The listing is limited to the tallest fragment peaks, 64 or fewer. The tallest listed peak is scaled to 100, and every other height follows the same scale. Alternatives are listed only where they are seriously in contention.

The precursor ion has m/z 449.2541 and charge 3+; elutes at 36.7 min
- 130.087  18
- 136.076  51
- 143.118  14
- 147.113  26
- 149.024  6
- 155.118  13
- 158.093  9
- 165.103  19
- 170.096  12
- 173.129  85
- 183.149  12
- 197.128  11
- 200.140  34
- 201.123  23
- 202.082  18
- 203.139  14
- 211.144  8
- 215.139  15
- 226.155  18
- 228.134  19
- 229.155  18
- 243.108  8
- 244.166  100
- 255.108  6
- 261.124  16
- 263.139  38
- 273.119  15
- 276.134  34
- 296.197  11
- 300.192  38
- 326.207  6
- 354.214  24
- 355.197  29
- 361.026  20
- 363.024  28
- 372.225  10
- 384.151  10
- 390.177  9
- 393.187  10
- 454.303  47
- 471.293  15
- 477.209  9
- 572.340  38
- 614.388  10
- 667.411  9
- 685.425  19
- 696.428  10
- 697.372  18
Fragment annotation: {"147.113": "y1+", "244.166": "y2+", "372.225": "y3+", "471.293": "y4+", "572.340": "y5+", "685.425": "y6+", "276.134": "b2+", "390.177": "b3+", "477.209": "b4+", "130.087": "y1-NH3+", "226.155": "y2-H2O+", "354.214": "y3-H2O+", "355.197": "y3-NH3+", "667.411": "y6-H2O+", "255.108": "int. NSA-H2O", "273.119": "int. NSA"}
Match: FQNSAILTVQPK
How sure: 99%
Modifications: none; Formula: C61H100N16O18; Mass error: +0.2 ppm; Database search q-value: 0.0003; Organism: Equus caballus; Residues the ladder does not order: F1-Q2, A5-I6

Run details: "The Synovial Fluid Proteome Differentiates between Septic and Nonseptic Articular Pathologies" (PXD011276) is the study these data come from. The biological material was derived from Equus caballus. Sample details: material: synovial fluid; health: healthy; collection: post mortem, abattoir; extract: ProteoMiner low-abundance protein enrichment, on-bead tryptic digest. Protein cleavage by trypsin. Acquisition was done on Q Exactive.